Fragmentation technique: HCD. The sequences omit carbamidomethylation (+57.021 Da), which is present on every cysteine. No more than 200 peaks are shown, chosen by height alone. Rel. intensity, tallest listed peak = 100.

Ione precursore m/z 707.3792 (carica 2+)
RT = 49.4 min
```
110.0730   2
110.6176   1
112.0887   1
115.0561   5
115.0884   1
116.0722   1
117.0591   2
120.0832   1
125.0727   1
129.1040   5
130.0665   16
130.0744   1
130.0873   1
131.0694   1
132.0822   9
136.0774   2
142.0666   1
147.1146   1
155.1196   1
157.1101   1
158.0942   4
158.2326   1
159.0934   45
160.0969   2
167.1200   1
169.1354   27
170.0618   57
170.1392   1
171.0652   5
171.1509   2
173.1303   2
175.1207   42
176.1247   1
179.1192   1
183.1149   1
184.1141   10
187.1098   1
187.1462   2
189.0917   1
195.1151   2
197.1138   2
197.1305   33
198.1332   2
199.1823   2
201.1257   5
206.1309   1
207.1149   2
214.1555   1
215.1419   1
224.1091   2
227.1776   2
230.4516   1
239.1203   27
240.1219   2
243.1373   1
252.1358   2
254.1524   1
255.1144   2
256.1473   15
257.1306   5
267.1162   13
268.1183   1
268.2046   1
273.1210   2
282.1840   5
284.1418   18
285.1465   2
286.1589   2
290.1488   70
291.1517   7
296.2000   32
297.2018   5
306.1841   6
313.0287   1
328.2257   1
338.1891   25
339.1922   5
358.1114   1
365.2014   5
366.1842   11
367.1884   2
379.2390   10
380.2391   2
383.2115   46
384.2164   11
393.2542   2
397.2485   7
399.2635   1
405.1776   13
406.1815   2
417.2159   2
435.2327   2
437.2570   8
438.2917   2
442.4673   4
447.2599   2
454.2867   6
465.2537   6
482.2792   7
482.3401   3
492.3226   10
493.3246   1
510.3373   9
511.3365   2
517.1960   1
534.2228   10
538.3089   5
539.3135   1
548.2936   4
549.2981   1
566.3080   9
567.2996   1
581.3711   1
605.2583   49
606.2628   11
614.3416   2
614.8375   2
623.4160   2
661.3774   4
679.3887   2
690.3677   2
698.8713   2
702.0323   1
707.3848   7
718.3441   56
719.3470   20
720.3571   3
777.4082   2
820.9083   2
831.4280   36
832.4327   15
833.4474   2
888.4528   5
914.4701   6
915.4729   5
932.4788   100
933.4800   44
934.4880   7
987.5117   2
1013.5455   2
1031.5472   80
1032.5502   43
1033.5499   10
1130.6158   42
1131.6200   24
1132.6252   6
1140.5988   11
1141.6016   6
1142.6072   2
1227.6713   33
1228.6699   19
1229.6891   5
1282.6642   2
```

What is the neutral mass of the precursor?
It comes to 1412.744 Da, via (m/z − 1.00728) × 2.

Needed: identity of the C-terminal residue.
R = arginine.

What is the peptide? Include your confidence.
WPVVTLIAEDDR 99%

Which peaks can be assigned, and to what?
Imm-R-17: 112.0887
y1-18: 157.1101
y1-17: 158.0942
Imm-W: 159.0934
Imm-W iso1: 160.0969
internal PV-28: 169.1354
internal PV-28 iso1: 170.1392
internal VT-28: 173.1303
y1: 175.1207
y1 iso1: 176.1247
internal VT-18: 183.1149
internal TL-28: 187.1462
internal PV: 197.1305
internal PV iso1: 198.1332
internal LI-28: 199.1823
internal VT: 201.1257
internal TL: 215.1419
internal LI: 227.1776
a2: 256.1473
y2-17: 273.1210
b2: 284.1418
b2 iso1: 285.1465
y2: 290.1488
y2 iso1: 291.1517
internal PVV: 296.2000
internal PVV iso1: 297.2018
internal TLI: 328.2257
b3-18: 365.2014
b3: 383.2115
b3 iso1: 384.2164
internal PVVT: 397.2485
internal TLIA: 399.2635
y3: 405.1776
y3 iso1: 406.1815
a4: 454.2867
b4: 482.2792
internal PVVTL: 510.3373
internal PVVTL iso1: 511.3365
y4-17: 517.1960
y4: 534.2228
y5: 605.2583
y5 iso1: 606.2628
y11^2: 614.3416
y11^2 iso1: 614.8375
internal PVVTLI: 623.4160
precursor-17^2: 698.8713
y6: 718.3441
y6 iso1: 719.3470
y7: 831.4280
y7 iso1: 832.4327
y8-18: 914.4701
y8-18 iso1: 915.4729
y8: 932.4788
y8 iso1: 933.4800
y8 iso2: 934.4880
y9-18: 1013.5455
y9: 1031.5472
y9 iso1: 1032.5502
y9 iso2: 1033.5499
y10: 1130.6158
y10 iso1: 1131.6200
y10 iso2: 1132.6252
y11: 1227.6713
y11 iso1: 1228.6699

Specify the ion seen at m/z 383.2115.
It is b3 at m/z 383.2115: the first 3 residues (WPV), charge 1+.

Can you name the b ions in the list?
b2, b3 and b4.

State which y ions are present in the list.
y1, y2, y3, y4, y5, y6, y7, y8, y9, y10 and y11.